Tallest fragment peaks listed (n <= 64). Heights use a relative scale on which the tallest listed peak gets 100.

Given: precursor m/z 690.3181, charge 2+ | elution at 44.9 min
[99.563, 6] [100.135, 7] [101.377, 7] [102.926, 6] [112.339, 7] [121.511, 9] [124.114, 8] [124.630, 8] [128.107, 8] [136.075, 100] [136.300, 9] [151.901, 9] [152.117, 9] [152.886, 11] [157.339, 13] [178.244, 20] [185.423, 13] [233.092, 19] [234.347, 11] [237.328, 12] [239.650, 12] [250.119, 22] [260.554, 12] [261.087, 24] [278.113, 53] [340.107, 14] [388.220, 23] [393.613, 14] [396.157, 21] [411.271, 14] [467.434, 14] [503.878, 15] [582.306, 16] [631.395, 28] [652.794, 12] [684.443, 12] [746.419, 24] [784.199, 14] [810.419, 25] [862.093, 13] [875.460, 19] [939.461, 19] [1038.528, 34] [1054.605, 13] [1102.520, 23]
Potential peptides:
1. YNYEDLFIM[+15.9949]R, 0.90
Mods: oxidation on M9
Chemical formula: C63H90N14O19S
Monoisotopic mass: 1378.6227 Da
Error: -0.8 ppm
Matched intensity: 50%
Bond coverage: 4 of 9
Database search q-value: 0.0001
Precursor neutral mass: 1378.622 Da
Identified fragments: 136.075 is imm Y, 250.119 is a2, 261.087 is b2-NH3, 278.113 is b2, 582.306 is y4, 631.395 is y5-CH4SO, 746.419 is y6-CH4SO, 810.419 is y6, 875.460 is y7-CH4SO, 939.461 is y7, 1038.528 is y8-CH4SO, 1102.520 is y8

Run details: The sample analysed here came from Prevotella intermedia ATCC 25611 = DSM 20706. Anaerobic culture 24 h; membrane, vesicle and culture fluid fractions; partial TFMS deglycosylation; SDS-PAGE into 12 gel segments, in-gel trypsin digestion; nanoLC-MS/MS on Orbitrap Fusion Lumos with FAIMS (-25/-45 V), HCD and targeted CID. The sample: strain: ATCC 25611; medium: brain-heart infusion and tryptic soy broth with hemin, vitamin K and cysteine; time: 24 h growth. The digestion used trypsin. Acquired on Orbitrap Fusion Lumos.